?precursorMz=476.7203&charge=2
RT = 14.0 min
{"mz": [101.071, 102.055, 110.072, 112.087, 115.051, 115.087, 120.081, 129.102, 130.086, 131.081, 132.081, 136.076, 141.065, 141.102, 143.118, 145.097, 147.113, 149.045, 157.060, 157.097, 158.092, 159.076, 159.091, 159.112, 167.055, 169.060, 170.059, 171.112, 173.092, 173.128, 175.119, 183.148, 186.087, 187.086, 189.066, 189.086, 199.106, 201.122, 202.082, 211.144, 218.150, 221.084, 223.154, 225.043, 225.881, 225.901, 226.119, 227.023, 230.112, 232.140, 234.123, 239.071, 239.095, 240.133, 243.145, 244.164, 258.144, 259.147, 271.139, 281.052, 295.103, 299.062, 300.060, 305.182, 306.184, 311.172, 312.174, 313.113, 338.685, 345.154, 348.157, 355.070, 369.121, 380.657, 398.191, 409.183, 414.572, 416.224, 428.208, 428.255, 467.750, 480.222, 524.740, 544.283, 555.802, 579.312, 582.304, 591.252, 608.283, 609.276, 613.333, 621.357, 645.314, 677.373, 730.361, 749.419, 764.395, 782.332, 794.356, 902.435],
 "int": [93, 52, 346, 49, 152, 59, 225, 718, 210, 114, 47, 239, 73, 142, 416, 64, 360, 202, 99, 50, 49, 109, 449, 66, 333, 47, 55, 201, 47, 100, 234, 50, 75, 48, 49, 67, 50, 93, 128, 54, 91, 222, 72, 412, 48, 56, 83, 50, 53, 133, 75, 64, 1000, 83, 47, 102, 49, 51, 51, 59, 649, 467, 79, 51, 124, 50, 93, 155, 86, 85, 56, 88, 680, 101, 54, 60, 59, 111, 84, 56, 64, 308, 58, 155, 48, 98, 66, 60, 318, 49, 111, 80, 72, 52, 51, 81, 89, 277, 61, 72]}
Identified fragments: 175.119 y1; 409.183 y3; 480.222 y4; 608.283 y5; 794.356 y6; 159.076 b2; 345.154 b3; 158.092 y1-NH3; 416.224 y4-CH4SO; 544.283 y5-CH4SO; 591.252 y5-NH3; 730.361 y6-CH4SO; 141.065 b2-H2O; 131.081 a2; 101.071 Q immonium; 112.087 R-NH3 immonium; 159.091 W immonium
Best candidate: TGWQAM[Oxidation]SR 0.90
Calculated monoisotopic mass: 951.4233 Da
Error: +2.9 ppm
Bonds covered: 5 of 7
Protein: Expansin-A1 (EXPA1, Q9C554)
Species: Arabidopsis thaliana

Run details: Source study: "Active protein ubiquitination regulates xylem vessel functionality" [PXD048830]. Sample from Arabidopsis thaliana. Sample details: material: seedling; treatment: dexamethasone (DEX); dose: 10 uM; time: 6 h; medium: Murashige and Skoog medium; extract: ubiquitin remnant (K-ε-GG) peptide immunoprecipitation. Cleavage enzyme: trypsin. Instrument and fragmentation method: Q Exactive Plus, HCD.